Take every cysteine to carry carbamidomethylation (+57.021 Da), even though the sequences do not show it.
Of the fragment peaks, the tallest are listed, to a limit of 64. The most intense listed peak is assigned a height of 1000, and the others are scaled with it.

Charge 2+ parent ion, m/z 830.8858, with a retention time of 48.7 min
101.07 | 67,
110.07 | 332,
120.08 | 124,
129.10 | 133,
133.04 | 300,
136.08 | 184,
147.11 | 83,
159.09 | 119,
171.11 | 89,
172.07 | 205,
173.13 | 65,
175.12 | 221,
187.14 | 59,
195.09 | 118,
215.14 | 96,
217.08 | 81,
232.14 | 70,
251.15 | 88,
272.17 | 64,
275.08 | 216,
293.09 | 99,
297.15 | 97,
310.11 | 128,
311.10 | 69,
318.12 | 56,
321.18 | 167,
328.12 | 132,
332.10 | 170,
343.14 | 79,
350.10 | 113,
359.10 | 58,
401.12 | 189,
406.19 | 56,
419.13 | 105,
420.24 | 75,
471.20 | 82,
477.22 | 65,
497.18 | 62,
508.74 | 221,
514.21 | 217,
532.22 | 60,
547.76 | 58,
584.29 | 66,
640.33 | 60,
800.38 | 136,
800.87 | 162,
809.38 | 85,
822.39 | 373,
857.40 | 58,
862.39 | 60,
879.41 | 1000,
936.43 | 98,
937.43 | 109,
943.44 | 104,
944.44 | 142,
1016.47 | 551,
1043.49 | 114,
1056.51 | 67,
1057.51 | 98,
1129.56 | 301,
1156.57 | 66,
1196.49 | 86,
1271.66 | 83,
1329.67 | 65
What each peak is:
101.07: imm Q
110.07: imm H
120.08: imm F
133.04: imm C(cam)
172.07: b1
175.12: y1
195.09: internal-HG
251.15: internal-LH
318.12: y2-NH3
332.10: b2
401.12: b3-H2O
406.19: y3
419.13: b3
477.22: y4
508.74: y9++
514.21: b4-H2O
532.22: b4
822.39: y7
862.39: y8-NH3
879.41: y8
936.43: b8
937.43: b8 13C
1016.47: y9
1129.56: y10
1329.67: y12
Putative IDs:
1. [+43.0058]-QCSILHGPTFAACR: 0.90
Monoisotopic mass: 1659.7610 Da; Explained intensity: 57%; From protein: Mucin-5B (MUC5B, Q9HC84); Protein positions: 1084-1097; Measured neutral mass: 1659.757 Da

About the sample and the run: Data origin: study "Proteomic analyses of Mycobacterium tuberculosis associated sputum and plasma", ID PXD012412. Organisms in this study: Mycobacterium tuberculosis and Homo sapiens. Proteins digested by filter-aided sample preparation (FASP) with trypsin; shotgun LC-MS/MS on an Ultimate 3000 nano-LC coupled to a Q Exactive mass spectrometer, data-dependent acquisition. Sample conditions: extract: FASP tryptic digest. Digestion protease: trypsin. The instrument in this experiment was Q Exactive; ions were fragmented by HCD.